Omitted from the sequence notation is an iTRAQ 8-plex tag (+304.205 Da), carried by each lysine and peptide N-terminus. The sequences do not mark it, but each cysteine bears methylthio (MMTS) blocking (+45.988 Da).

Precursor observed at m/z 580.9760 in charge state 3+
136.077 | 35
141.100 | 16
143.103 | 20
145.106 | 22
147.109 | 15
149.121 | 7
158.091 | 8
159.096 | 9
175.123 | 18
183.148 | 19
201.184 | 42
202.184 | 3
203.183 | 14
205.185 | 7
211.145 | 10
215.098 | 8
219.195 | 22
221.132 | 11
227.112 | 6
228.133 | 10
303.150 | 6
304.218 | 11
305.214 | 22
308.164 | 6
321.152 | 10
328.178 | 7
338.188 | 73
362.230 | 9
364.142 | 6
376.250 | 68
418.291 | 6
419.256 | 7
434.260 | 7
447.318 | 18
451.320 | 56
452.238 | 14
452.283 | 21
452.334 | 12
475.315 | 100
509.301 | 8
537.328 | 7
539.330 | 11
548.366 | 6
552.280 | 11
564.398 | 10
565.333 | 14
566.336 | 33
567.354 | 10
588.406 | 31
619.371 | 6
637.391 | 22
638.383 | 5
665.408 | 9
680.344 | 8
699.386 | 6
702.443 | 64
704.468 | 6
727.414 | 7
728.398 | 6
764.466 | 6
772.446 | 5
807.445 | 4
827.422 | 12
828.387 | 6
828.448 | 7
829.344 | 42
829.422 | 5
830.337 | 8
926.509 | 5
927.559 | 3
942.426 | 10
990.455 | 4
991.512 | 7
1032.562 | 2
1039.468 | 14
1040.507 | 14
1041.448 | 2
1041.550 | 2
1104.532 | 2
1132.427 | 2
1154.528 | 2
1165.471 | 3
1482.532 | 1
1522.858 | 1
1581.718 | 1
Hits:
1. AVLNPLCQVDYR [99%]
Modifications: only the fixed ones | Chemical formula: C69[13C]7H125N20[15N]O21S2 | Calculated monoisotopic mass: 1739.9006 Da | Mass error: +3.2 ppm | Bond coverage: 11 of 11 | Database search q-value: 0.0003 | Neutral mass: 1739.906 Da
Fragment annotation: 136.077 -> Imm-Y, 158.091 -> y1-NH3+, 175.123 -> y1+, 183.148 -> internal PL-CO, 211.145 -> internal PL, 227.112 -> y3++, 305.214 -> whole tag, 321.152 -> y2-NH3+, 338.188 -> y2+, 376.250 -> b1+, 447.318 -> a2+, 475.315 -> b2+, 552.280 -> y4+, 588.406 -> b3+, 680.344 -> y5+, 702.443 -> b4+, 829.344 -> y6+, 942.426 -> y7+, 1039.468 -> y8+

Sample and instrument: The analysed material came from Homo sapiens. Sample details: strain: Calu-3; material: cells. enzyme=trypsin. Note that the instrument was TripleTOF 5600.